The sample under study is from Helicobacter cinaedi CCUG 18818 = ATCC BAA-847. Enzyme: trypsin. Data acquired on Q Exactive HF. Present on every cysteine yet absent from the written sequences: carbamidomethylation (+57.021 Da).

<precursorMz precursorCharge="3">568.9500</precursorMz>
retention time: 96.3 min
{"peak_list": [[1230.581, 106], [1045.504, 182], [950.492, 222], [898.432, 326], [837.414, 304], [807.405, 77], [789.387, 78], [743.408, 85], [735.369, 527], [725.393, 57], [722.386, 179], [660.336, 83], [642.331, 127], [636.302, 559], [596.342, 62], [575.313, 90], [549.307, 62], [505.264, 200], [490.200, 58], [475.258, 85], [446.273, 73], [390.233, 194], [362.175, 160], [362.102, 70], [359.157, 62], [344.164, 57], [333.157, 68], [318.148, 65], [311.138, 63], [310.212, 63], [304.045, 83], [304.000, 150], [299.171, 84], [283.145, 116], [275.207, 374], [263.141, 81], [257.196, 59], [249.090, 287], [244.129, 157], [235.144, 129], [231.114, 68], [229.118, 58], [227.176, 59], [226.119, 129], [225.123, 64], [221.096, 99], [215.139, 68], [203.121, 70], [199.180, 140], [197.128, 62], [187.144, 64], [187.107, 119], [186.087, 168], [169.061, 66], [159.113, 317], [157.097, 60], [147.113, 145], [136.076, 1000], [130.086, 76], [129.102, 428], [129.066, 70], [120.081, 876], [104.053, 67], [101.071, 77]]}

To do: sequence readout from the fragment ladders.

The precursor m/z of 568.9500 at charge 3+ translates to a neutral mass of 1703.828 Da.

The y ions, taken from the C-terminus, build up from water plus a proton (19.018):
y1 147.113: +128.095 = K
y2 275.207: +128.094 = K
y3 390.233: +115.026 = D
y4 505.264: +115.031 = D
y5 636.302: +131.038 = M
y6 735.369: +99.067 = V
y7 898.432: +163.063 = Y
y8 1045.504: +147.072 = F
y10 1230.581: +185.077 = a mass that would fit A + N, or G + Q
From the final y ion to the whole peptide (MH+): 474.25 = a gap, left open

b ladder, starting at 1.007 for a proton, read from the N-terminus:
b2 249.090: +248.083 = a mass that would fit M(+15.99) + T
b3 362.175: +113.085 = L/I
b4 475.258: +113.083 = L/I
b6 660.336: +185.078 = a mass that would fit A + N, or G + Q
b7 807.405: +147.069 = F

These steps get as far as <gap 248.083>LL<gap 185.078>FYVMDDKK, leaving the gaps open. L = Leu or Ile.

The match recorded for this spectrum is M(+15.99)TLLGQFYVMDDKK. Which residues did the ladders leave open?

The gap of 248.083 is M(+15.99)T, calculated 248.083.
The gap of 185.078 is GQ, calculated 185.080.
Total: 1703.826 Da calculated, 1703.828 Da from the precursor.

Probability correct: 0.99
Peak assignments: 147.11 (y1); 275.21 (y2); 390.23 (y3); 505.26 (y4); 636.30 (y5); 735.37 (y6); 898.43 (y7); 1045.50 (y8); 1230.58 (y10); 249.09 (b2); 362.18 (b3); 475.26 (b4); 660.34 (b6); 807.41 (b7); 129.10 (y1-H2O); 130.09 (y1-NH3); 257.20 (y2-H2O); 187.11 (y3-NH3^2+); 244.13 (y4-H2O^2+); 344.16 (b3-H2O); 596.34 (b6-CH4SO); 642.33 (b6-H2O); 743.41 (b7-CH4SO); 221.10 (a2); 186.09 (int. GQ); 187.14 (int. TL-CO); 197.13 (int. TL-H2O); 199.18 (int. LL-CO); 203.12 (int. VM-CO); 215.14 (int. TL); 227.18 (int. LL); 231.11 (int. VM); 235.14 (int. YV-CO); 263.14 (int. YV); 283.15 (int. FY-CO); 299.17 (int. LGQ); 311.14 (int. FY); 333.16 (int. GQF); 359.16 (int. DDK); 362.10 (int. MDD); 101.07 (Q immonium); 104.05 (M immonium); 120.08 (F immonium); 136.08 (Y immonium)